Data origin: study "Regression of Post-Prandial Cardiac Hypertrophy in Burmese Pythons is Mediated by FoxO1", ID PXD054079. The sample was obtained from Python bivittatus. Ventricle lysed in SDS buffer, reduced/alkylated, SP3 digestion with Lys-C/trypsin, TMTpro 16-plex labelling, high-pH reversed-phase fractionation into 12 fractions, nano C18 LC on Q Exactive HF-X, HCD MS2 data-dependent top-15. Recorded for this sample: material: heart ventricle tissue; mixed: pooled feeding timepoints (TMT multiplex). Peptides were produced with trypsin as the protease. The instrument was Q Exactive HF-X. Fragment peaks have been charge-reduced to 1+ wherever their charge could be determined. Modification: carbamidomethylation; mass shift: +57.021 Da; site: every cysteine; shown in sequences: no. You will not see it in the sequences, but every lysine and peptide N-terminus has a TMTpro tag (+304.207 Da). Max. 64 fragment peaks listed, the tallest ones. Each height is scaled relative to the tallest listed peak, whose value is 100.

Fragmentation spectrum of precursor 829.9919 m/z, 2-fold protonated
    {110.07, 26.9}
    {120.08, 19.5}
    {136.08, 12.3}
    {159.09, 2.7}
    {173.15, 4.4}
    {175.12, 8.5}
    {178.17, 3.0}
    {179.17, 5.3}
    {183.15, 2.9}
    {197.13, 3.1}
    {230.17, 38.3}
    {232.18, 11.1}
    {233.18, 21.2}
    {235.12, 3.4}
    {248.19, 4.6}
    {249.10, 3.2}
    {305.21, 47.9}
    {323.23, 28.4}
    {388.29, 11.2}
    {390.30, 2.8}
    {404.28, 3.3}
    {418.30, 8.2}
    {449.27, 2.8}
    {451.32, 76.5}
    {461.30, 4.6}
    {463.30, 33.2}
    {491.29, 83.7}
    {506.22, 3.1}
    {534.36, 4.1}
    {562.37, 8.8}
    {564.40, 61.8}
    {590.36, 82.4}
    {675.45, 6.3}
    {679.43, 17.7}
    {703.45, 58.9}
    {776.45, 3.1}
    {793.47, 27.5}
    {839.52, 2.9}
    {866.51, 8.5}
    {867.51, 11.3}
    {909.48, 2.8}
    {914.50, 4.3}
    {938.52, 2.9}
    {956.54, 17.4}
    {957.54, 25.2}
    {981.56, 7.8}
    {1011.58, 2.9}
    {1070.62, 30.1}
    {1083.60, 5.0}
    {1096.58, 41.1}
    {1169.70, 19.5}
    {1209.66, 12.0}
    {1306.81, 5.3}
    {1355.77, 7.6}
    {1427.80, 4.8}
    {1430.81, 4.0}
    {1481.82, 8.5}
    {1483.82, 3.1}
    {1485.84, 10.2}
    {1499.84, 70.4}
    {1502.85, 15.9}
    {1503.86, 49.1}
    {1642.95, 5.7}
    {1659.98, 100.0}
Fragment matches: 136.08: Imm-Y, 159.09: Imm-W, 305.21: tag ion, 451.32: y1, 463.30: a1, 491.29: b1, 506.22: int IYND, 562.37: a2, 564.40: y2, 590.36: b2, 675.45: a3, 679.43: y3, 703.45: b3, 776.45: y4-NH3, 793.47: y4, 866.51: b4, 938.52: y5-H2O, 956.54: y5
Call: WVIYNDLK
Assignment confidence: 99%
Other contenders: none found
Modifications: only the fixed ones | Elemental formula: C67[13C]14H125N13[15N]4O19 | Cleavages seen: 7 of 7 | Organism: Python bivittatus | Order taken from the database: none